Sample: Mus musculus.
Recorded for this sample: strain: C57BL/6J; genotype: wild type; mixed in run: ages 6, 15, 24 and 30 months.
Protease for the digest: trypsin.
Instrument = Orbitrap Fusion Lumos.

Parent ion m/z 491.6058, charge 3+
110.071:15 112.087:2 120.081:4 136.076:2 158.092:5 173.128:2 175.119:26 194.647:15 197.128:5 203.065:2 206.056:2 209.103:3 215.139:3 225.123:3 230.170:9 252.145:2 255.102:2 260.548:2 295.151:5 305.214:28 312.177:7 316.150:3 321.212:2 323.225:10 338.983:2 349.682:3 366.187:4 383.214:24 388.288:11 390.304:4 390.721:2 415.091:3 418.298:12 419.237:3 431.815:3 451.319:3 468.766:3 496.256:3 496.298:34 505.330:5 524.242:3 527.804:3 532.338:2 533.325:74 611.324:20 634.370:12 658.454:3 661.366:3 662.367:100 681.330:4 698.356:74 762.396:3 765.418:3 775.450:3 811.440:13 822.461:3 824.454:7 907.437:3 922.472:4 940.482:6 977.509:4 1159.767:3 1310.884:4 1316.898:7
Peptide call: (tmtpro)-K(succ)ELSDIAHR, strong, 90%
Modifications: a TMTpro tag on the N-terminus and succinylation on K1
Monoisotopic mass: 1471.7955 Da
Explained intensity: 75%
Bond coverage: 8 of 8
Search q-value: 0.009
Peak identities: 110.071 = immonium H, 112.087 = immonium R-NH3, 158.092 = y1-NH3, 175.119 = y1, 203.065 = internal SD, 209.103 = internal AH, 295.151 = y2-NH3, 305.214 = whole tag, 312.177 = y2, 316.150 = internal LSD, 349.682 = y6++, 366.187 = y3-NH3, 383.214 = y3, 496.298 = y4, 505.330 = a1, 533.325 = b1, 611.324 = y5, 634.370 = a2, 662.367 = b2, 681.330 = y6-NH3, 698.356 = y6, 775.450 = b3, 811.440 = y7, 922.472 = y8-H2O, 940.482 = y8, 977.509 = b5